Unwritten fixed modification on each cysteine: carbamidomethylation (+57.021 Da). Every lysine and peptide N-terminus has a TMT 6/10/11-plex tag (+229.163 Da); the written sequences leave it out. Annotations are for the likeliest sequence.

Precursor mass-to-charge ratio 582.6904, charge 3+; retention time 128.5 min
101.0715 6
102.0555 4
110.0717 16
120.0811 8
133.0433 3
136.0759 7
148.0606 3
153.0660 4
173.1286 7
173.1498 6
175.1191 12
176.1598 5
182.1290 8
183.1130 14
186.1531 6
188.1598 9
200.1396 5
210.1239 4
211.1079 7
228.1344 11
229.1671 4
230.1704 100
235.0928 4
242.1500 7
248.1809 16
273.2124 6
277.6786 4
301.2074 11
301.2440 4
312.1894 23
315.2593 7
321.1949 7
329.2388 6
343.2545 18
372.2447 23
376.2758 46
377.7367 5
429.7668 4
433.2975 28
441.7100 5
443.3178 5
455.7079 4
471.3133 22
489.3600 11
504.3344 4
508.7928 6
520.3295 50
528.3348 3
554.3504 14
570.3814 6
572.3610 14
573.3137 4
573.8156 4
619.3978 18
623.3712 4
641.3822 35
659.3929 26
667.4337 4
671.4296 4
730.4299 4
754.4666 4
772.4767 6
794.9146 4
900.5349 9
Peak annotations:
- imm. Q, 101.07
- int QV-CO, 200.14
- int QV, 228.13
- tag ion, 230.17
- int LQ, 242.15
- a1, 273.21
- b1, 301.21
- b2, 372.24
- y1, 376.28
- y2, 433.30
- a3, 443.32
- b3, 471.31
- y3, 520.33
- b4-H2O, 554.35
- b4, 572.36
- y4, 619.40
- b5-H2O, 641.38
- b5, 659.39
- y5-NH3, 730.43
- b6-H2O, 754.47
- b6, 772.48
- b7, 900.53
Sequence: AAVTSLQVQVSGK (firm)
Modified residues: only the fixed ones | Theoretical neutral mass: 1745.0453 Da | Mass error: +2.3 ppm | Share of listed intensity explained: 61% | Observed mass: 1745.049 Da

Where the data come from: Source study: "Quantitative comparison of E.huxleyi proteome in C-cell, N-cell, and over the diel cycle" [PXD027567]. Sample: Emiliania huxleyi. Cleaved with trypsin. Spectra were acquired by HCD fragmentation; the instrument was Q Exactive HF.